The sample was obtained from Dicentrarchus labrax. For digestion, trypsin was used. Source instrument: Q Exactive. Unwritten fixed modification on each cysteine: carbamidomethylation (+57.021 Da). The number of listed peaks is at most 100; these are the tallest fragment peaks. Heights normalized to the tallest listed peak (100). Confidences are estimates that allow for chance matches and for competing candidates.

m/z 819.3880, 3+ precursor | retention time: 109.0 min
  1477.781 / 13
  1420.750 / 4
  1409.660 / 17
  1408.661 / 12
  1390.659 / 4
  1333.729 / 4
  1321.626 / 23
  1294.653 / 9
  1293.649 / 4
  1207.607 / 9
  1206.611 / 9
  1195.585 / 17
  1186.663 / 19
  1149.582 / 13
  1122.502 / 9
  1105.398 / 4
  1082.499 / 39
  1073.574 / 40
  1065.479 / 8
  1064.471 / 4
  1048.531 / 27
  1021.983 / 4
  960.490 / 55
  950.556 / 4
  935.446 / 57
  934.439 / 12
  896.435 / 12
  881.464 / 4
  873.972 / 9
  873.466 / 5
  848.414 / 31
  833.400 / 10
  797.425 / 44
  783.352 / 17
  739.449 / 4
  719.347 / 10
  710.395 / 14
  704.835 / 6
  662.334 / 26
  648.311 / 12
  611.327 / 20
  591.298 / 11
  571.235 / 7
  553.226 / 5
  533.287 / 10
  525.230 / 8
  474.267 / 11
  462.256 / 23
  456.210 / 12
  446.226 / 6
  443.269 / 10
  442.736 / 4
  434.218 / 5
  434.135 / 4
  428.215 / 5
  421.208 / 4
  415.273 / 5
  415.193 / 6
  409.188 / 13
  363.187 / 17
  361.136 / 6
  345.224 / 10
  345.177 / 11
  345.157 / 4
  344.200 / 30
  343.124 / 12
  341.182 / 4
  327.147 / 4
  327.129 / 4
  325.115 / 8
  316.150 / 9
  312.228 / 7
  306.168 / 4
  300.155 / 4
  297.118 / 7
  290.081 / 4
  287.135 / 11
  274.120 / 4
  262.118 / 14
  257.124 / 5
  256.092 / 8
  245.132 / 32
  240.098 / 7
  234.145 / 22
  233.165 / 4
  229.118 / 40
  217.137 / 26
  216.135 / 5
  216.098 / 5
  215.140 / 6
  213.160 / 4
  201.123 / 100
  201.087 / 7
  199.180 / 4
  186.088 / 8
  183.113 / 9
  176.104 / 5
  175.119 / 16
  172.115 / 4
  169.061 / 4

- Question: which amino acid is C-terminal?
  Residue: arginine (R).

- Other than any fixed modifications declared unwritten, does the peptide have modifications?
  No.

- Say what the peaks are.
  [(175.119, "y1"), (345.224, "y3"), (474.267, "y4"), (611.327, "y5"), (306.168, "y5^2"), (710.395, "y6"), (797.425, "y7"), (960.490, "y8"), (1073.574, "y9"), (1186.663, "y10"), (1333.729, "y11"), (1420.750, "y12"), (1477.781, "y13"), (287.135, "b3"), (415.193, "b4"), (1105.398, "b11-18"), (300.155, "internal-EGI"), (434.135, "internal-SCEG")]

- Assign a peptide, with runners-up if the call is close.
  TGQQSCEGMGSFLLYSVHEGIR
Reliability: highly likely

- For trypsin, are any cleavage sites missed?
  No missed sites.

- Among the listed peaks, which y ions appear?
  y1, y3, y4, y5, y6, y7, y8, y9, y10, y11, y12 and y13.

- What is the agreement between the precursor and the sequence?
  Against the calculated m/z of 819.3826, the error is +6.6 ppm.

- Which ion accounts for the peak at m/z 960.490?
  That's y8 at m/z 960.490, in other words the last 8 residues (YSVHEGIR), charge 1+.